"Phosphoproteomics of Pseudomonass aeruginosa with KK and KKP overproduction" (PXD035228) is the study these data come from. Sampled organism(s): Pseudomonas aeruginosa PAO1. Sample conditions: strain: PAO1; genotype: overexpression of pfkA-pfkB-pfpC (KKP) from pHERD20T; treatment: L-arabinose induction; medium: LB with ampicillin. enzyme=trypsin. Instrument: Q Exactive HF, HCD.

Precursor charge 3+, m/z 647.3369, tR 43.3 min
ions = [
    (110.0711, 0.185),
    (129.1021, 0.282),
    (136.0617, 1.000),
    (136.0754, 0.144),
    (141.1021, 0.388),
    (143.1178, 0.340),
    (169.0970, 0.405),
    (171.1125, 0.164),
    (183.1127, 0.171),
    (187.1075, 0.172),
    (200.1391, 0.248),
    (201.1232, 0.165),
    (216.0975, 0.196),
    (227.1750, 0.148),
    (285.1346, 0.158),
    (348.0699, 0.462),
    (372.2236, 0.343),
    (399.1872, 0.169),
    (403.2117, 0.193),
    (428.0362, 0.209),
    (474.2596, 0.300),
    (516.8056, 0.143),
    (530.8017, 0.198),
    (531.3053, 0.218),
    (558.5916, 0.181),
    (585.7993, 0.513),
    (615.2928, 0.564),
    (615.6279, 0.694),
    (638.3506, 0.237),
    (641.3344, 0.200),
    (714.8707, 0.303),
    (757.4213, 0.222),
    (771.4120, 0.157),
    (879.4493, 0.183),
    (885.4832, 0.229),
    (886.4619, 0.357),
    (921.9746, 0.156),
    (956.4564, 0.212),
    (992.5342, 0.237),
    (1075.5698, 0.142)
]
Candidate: PATEITVEDVQEQKPGAK, probability 90%
Modifications: none
Formula: C83H138N22O31
Calculated mass: 1938.9898 Da
Error: -0.5 ppm
Backbone bonds with an ion: 8 of 17
Taxon: Pseudomonas aeruginosa
Peptide ends: one end was not made by the enzyme
Order taken from the database: T3-E4, T6-D9, E12-K14, P15-K18
Peak identities: 129.1021 (y_1-H2O), 141.1021 (a_2), 169.0970 (b_2), 200.1391 (y_2-H2O), 201.1232 (y_2-NH3), 372.2236 (y_4), 399.1872 (b_4), 641.3344 (prec-H2O^3+), 714.8707 (y_13^2+), 757.4213 (y_7), 771.4120 (y_14^2+), 885.4832 (y_8), 886.4619 (y_16^2+), 921.9746 (y_17^2+), 956.4564 (b_9)